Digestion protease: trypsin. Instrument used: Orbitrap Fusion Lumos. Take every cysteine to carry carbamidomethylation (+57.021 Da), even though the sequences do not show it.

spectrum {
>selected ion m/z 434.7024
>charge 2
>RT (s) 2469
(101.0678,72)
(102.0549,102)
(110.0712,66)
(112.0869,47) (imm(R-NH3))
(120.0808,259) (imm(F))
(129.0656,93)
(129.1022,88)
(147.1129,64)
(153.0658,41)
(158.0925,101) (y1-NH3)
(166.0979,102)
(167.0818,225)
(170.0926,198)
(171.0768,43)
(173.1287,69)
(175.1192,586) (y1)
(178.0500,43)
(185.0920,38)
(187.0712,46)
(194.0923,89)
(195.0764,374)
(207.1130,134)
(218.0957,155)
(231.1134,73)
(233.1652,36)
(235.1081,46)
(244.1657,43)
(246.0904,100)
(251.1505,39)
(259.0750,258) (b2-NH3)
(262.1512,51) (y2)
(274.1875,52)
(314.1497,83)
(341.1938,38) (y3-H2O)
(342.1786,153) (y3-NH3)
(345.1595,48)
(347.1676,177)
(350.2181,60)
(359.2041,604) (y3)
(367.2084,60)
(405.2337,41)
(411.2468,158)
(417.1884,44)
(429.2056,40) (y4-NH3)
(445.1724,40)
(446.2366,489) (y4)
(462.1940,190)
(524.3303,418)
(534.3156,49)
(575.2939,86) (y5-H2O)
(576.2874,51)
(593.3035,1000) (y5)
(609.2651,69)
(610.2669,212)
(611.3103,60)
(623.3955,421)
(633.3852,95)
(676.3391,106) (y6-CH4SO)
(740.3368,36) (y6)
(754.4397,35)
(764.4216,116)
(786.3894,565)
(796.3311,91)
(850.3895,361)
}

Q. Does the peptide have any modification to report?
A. Yes, this peptide has oxidation on M2.

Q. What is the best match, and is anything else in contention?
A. QM(ox)FSPSR (99%)
Probable second peptide in the scan: NMVLHVR [z=2] - 246.0904 -> b2, 274.1875 -> y2, 345.1595 -> b3, 411.2468 -> y3, 524.3303 -> y4, 623.3955 -> y5, 754.4397 -> y6